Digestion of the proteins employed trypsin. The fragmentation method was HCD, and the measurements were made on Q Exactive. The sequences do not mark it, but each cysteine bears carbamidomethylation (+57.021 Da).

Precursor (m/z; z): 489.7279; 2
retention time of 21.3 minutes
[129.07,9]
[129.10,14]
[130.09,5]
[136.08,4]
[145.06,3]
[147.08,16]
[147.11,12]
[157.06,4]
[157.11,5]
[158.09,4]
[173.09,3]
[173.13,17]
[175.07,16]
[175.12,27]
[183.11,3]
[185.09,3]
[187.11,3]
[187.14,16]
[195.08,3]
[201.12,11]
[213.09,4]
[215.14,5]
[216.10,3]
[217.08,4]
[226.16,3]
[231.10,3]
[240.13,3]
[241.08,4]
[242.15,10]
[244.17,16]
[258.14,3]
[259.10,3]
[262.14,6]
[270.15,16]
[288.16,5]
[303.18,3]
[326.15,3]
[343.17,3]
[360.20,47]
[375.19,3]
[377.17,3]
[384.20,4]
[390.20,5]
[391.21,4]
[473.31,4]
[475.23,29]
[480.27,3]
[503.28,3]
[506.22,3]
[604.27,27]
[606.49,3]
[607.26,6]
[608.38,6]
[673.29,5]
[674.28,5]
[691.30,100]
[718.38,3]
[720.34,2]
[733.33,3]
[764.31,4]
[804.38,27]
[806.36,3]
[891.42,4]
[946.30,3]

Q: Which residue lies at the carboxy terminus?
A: The residue is arginine (R).

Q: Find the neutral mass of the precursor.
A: By the relation M = (m/z − 1.00728) × 2, M is 977.441 Da.

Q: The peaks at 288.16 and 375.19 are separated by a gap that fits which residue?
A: The spacing of 87.03 matches serine (S), whose residue mass is 87.03.

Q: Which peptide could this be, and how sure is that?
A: SSLSEDGQR
Reliability: 0.99

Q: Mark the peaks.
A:
* 147.08 = a2
* 157.06 = b2-H2O
* 157.11 = y1-H2O
* 158.09 = y1-NH3
* 173.13 = internal-SL-CO
* 175.07 = b2
* 175.12 = y1
* 183.11 = internal-SL-H2O
* 201.12 = internal-SL
* 217.08 = internal-SE
* 270.15 = b3-H2O
* 288.16 = b3
* 303.18 = y2
* 343.17 = y3-NH3
* 360.20 = y3
* 375.19 = b4
* 475.23 = y4
* 604.27 = y5
* 673.29 = y6-H2O
* 674.28 = y6-NH3
* 691.30 = y6
* 804.38 = y7
* 891.42 = y8

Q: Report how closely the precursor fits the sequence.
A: The error is -0.2 ppm relative to the theoretical m/z of 489.7280.